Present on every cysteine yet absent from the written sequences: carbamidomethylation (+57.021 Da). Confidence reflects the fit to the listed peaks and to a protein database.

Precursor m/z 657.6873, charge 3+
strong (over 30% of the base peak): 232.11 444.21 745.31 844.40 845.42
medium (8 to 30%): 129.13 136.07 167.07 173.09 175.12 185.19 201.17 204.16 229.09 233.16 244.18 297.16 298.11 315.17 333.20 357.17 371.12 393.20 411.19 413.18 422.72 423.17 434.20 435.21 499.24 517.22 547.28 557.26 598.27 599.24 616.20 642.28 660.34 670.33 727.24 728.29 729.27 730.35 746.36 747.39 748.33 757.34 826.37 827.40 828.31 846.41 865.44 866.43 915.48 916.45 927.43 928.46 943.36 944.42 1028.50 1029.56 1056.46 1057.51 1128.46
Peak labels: {"204.16": "y2", "333.20": "y3", "167.07": "y3++", "434.20": "y4", "547.28": "y5", "660.34": "y6", "747.39": "y7", "915.48": "y9", "1028.50": "y10", "517.22": "b4", "616.20": "b5", "745.31": "b6", "943.36": "b8", "1056.46": "b9", "315.17": "y3-H2O", "730.35": "y7-NH3", "371.12": "b3-H2O", "598.27": "b5-H2O", "727.24": "b6-H2O", "422.72": "y8++ or b7++", "728.29": "b6-NH3 or y14++", "826.37": "b7-H2O or y8-H2O", "844.40": "b7 or y8", "435.21": "y4 M+1", "746.36": "b6 M+1", "748.33": "y7 M+1", "944.42": "b8 M+1", "1057.51": "b9 M+1"}
Candidate peptides:
1. EMQQVEVVIAPSLLTEGK (99%)
PTMs: none
Elemental formula: C86H147N21O29S
Calculated mass: 1970.0394 Da
Precursor mass error: +0.3 ppm
Intensity explained: 47%
Bonds covered: 11 of 17
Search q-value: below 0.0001
Species: Trichodesmium erythraeum
Order not shown by the fragments: E1-Q4, A10-P11, G17-K18

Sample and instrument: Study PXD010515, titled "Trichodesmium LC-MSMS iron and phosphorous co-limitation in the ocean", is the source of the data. The sample material stems from Trichodesmium erythraeum IMS101. Sample conditions: strain: IMS101. Enzymatic digestion was performed using trypsin. Recorded on Orbitrap Fusion. Fragment tolerance: 0.5 m/z.